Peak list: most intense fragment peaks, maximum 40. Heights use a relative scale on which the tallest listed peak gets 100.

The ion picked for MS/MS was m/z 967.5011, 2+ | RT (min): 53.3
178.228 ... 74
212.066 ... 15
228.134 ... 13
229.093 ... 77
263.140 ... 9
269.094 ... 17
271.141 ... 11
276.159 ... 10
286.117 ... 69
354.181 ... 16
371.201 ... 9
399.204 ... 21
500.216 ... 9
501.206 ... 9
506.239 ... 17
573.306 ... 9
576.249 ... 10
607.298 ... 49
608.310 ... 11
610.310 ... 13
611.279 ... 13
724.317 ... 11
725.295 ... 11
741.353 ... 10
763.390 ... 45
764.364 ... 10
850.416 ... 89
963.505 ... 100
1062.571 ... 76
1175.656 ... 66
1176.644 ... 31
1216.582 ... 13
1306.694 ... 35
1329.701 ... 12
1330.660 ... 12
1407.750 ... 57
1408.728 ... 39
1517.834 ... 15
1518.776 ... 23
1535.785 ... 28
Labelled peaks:
ion	m/z
y2 +EK	276.159
y4 +TE	506.239
y5 +T	607.298
y7 +GV	763.390
y8 +S	850.416
y9 +L	963.505
y10 +V	1062.571
y11 +L	1175.656
y12 +M	1306.694
y13 +T	1407.750
y14 +Q	1535.785
b2 +NN	229.093
b3 +G	286.117
b4 +L	399.204
y14-NH3	1518.776
b2-NH3	212.066
b6-NH3	611.279
Interpretation: NNGLQTMLVLSGVTTEEK
How sure: 99%
Other contenders: n/a
Elemental formula: C81H140N22O30S
Calculated monoisotopic mass: 1932.9826 Da
Intensity explained: 68%
From protein: Uncharacterized protein (I4F81_012578, A0ACC3CJH4)
Location: 471-488
Observed mass: 1932.988 Da

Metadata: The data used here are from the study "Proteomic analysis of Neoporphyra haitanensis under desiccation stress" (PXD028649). Organism of origin: Pyropia haitanensis. Sample conditions: material: thalli; treatment: desiccation to 5% relative water content. Proteins were cut into peptides with trypsin. Spectra were recorded on Orbitrap Fusion Lumos using HCD fragmentation.